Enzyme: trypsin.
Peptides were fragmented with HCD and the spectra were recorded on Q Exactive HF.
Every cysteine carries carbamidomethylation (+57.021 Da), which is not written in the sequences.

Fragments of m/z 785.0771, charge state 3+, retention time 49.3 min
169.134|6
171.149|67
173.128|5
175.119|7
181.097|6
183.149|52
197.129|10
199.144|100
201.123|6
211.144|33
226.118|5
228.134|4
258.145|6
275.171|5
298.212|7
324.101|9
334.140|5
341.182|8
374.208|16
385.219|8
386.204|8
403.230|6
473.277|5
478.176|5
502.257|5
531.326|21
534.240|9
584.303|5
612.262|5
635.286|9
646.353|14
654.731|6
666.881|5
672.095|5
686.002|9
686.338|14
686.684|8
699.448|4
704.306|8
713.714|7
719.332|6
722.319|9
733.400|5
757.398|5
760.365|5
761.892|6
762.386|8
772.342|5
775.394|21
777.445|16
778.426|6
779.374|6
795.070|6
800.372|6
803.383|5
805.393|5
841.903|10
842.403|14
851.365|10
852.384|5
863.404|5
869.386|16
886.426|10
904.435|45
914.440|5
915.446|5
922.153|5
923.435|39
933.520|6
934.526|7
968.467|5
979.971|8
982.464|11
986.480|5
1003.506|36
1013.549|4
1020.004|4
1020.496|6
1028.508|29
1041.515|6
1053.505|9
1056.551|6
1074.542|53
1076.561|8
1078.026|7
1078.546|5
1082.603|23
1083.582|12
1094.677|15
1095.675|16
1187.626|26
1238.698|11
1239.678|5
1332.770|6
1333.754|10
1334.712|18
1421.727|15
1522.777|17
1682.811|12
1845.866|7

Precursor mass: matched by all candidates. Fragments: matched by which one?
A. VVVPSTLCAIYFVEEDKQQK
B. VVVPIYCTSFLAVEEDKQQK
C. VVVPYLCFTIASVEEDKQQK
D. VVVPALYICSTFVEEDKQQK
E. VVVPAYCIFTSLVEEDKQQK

Answer: B

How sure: 99%
Annotated peaks: y2 275.171, y3 403.230, y4 531.326, y5 646.353, y6 775.394, y7 904.435, y8 1003.506, y8 2+ 502.257, y9 1074.542, y10 1187.626, y12 1421.727, y13 1522.777, y13 2+ 761.892, y14 1682.811, y14 2+ 841.903, y15 1845.866, y15 2+ 923.435, y16 2+ 979.971, y17 2+ 1028.508, y17 3+ 686.002, b2 199.144, b3 298.212, y2-NH3 258.145, y3-H2O 385.219, y3-NH3 386.204, y7-H2O 886.426, y8-NH3 986.480, y15-H2O 2+ 914.440, y17-NH3 2+ 1020.004, a2 171.149, int(VP-CO) 169.134, int(PI-CO) 183.149, int(VP) 197.129, int(PI) 211.144, int(YC) 324.101, int(PIY) 374.208, int(VPIY) 473.277, int(PIYC) 534.240, int(PIYCT) 635.286, int(PIYCTS) 722.319, y17 3+ 13C 686.338, y14 2+ 13C 842.403